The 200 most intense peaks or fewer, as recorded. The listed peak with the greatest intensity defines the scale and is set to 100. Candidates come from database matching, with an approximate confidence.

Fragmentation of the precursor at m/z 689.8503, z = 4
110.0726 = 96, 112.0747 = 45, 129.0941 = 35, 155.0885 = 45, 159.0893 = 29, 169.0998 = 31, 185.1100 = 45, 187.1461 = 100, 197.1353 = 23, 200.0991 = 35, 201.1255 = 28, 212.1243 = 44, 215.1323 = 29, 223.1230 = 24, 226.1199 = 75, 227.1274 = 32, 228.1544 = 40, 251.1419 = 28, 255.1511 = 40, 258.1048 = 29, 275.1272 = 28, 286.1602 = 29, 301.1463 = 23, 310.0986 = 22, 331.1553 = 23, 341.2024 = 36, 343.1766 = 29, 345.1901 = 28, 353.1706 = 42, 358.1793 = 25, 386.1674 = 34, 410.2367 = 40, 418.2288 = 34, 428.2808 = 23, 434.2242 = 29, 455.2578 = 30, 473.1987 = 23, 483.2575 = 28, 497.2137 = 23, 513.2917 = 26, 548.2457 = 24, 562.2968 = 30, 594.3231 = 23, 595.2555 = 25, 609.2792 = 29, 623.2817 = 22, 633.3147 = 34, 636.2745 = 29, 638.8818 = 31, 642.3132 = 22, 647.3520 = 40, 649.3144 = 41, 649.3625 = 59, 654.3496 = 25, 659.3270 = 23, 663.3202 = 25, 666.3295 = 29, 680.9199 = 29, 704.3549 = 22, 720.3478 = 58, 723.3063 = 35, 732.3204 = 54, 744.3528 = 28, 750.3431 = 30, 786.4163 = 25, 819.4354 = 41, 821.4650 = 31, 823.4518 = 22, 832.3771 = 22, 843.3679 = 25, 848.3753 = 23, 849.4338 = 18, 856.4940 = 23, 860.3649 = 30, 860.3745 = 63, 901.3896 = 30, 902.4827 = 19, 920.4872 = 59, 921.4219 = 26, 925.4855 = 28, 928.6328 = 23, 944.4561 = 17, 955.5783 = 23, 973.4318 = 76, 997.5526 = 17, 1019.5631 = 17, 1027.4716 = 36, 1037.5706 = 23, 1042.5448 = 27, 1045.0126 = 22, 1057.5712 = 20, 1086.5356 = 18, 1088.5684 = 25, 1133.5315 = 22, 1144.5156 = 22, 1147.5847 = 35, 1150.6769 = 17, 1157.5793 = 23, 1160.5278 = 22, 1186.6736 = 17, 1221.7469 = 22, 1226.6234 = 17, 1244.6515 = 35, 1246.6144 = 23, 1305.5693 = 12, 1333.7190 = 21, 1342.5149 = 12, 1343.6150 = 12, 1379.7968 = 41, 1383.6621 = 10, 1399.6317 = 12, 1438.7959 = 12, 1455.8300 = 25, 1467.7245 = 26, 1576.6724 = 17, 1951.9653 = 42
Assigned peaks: 434.2242 y4, 649.3144 y6 +TN, 720.3478 y7 +A, 819.4354 y8 +V, 1147.5847 y12, 1244.6515 y13 +P, 275.1272 b2 +HH, 732.3204 b6, 860.3649 b7 +Q, 973.4318 b8 +I, 358.1793 b9^3+ +V, 1226.6234 y13-18, 386.1674 b3-18, 258.1048 b4-17^2+, 663.3202 b12-17^2+, 832.3771 a7, 110.0726 Imm-H
Potential peptides:
* HHEQEAQIVAQAGLPGAVTVATNMAGR (90%)
Mods: none
Elemental formula: C116H190N38O38S
Monoisotopic mass: 2755.3824 Da
Intensity explained: 19%
Taxon: Corynebacterium glutamicum

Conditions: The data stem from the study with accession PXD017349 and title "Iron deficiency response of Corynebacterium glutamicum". Source species: Corynebacterium glutamicum ATCC 13032. Experimental condition: strain: ATCC 13032; genotype: wild type; material: cells; medium: glucose minimal medium; time: late exponential phase; treatment: regular iron; dose: 36 µM iron. Peptides were generated by digestion with trypsin. Acquisition instrument: TripleTOF 6600.